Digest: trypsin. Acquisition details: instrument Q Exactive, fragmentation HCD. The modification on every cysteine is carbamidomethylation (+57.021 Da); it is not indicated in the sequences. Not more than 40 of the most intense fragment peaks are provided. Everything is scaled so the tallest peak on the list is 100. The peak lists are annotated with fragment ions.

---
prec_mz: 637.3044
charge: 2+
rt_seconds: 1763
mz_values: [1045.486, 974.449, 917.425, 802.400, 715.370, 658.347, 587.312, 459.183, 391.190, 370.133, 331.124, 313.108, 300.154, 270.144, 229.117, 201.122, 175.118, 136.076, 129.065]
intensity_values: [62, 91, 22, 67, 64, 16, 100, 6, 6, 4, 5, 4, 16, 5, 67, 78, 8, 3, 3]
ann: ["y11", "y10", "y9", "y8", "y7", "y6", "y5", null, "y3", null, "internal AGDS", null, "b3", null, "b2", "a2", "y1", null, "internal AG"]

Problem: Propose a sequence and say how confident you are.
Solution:
1. DLAGDSGAPVSER, almost certain, 99%

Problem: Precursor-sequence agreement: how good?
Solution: Calculated m/z 637.3046 implies an error of -0.3 ppm.